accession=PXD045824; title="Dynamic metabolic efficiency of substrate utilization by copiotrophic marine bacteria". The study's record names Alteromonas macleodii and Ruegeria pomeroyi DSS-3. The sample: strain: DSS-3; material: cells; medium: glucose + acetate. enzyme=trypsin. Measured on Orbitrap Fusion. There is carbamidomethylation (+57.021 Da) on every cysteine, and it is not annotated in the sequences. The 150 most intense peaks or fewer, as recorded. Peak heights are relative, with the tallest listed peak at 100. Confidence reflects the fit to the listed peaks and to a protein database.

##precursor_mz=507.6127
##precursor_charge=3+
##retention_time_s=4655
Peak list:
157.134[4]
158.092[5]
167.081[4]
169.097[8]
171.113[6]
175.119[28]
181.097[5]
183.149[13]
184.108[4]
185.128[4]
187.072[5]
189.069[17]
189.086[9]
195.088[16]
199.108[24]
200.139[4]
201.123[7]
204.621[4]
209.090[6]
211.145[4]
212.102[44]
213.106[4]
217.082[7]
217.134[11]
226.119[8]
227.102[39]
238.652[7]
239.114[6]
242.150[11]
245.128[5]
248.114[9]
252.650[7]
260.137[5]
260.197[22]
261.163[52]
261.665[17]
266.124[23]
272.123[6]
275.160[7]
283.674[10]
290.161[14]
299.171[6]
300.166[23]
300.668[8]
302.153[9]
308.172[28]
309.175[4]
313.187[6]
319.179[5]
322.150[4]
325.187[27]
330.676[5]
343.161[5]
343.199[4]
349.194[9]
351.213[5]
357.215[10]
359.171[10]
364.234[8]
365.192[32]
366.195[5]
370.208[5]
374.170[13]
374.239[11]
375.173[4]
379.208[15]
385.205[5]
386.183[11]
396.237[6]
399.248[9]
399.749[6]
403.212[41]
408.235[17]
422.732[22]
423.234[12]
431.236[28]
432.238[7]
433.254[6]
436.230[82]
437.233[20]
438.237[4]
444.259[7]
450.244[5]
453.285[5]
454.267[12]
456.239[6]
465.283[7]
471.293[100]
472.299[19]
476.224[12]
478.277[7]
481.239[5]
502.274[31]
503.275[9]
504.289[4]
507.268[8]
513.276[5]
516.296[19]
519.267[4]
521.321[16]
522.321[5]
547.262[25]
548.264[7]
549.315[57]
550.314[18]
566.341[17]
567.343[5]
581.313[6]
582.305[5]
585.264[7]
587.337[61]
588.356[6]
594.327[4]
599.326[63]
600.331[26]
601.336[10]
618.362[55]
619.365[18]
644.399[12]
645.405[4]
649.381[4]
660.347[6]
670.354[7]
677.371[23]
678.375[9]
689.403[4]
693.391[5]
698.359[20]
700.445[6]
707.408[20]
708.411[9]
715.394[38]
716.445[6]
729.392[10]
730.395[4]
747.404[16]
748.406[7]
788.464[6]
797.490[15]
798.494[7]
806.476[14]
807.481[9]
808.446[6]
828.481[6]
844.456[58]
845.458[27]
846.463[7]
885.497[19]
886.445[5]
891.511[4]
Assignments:
260.197	y2 +LK
374.239	y3 +N
471.293	y4 +P
618.362	y5 +F
747.404	y6 +E
844.456	y7 +P
422.732	y7²⁺
171.113	b2 +AV
308.172	b3 +H
365.192	b4 +G
436.230	b5 +A
549.315	b6 +L
275.160	b6²⁺
677.371	b7 +Q
357.215	y3-NH3
453.285	y4-H2O
454.267	y4-NH3
729.392	y6-H2O
290.161	b3-H2O
660.347	b7-NH3
330.676	b7-NH3²⁺
886.445	b9-NH3
408.235	a5
521.321	a6
649.381	a7
242.150	internal GAL
266.124	internal HGA
313.187	internal ALQ
325.187	internal PNL
359.171	internal FPN
370.208	internal GALQ
374.170	internal PEF
379.208	internal HGAL
585.264	internal PEFPN
309.175	b3 iso1
366.195	b4 iso1
375.173	internal PEF iso1
423.234	y7²⁺ iso1
437.233	b5 iso1
438.237	b5 iso2
472.299	y4 iso1
522.321	a6 iso1
550.314	b6 iso1
619.365	y5 iso1
678.375	b7 iso1
730.395	y6-H2O iso1
748.406	y6 iso1
845.458	y7 iso1
846.463	y7 iso2
Sequence: AVHGALQPEFPNLK
Certainty: 99%
Theoretical neutral mass: 1519.8147 Da
Precursor error: +1.0 ppm
Share of listed intensity explained: 43%
Bond coverage: 11 of 13
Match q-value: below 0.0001